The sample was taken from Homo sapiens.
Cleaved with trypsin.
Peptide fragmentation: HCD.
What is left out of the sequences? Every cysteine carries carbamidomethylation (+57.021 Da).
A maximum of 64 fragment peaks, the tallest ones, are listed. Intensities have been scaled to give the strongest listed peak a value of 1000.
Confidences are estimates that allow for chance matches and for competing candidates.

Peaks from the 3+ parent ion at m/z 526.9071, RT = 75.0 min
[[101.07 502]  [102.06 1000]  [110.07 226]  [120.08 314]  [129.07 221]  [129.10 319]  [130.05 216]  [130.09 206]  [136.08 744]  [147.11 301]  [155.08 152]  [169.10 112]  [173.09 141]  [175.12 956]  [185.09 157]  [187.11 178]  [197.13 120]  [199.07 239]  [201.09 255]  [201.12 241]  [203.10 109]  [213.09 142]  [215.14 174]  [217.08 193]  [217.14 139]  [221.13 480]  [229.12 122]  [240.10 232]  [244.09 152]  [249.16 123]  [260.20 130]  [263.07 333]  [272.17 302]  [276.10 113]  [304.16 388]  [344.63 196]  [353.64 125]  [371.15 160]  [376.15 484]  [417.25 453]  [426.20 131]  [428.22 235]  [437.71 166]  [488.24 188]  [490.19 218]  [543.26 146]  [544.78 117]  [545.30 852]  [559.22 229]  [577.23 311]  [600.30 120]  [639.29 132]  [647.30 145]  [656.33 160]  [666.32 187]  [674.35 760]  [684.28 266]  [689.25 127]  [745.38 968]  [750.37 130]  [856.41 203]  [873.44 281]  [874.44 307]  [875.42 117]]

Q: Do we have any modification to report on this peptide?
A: Yes. To be listed: oxidation on M1.

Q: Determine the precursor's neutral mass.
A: 1577.699 Da, i.e. (m/z − 1.00728) × 3.

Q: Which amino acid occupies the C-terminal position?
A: R = arginine.

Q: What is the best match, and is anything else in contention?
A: M[Oxidation]DLNSEQAEQLER
Est. probability: 99%
Next best: -

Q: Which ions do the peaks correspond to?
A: E immonium at 102.06, y6 at 745.38, y1 at 175.12, y4 at 545.30, y5 at 674.35, Q immonium at 101.07, b3 at 376.15, y3 at 417.25, y2 at 304.16, b2 at 263.07, b5 at 577.23, y7 at 873.44, b2-64 at 199.07, y7-18^2 at 428.22, b5-18 at 559.22, b4 at 490.19, y7-17 at 856.41, y5-18 at 656.33, b4-64 at 426.20, b6-17 at 689.25

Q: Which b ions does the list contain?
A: b2, b3, b4 and b5.

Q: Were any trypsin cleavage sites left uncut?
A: Missed cleavages: none.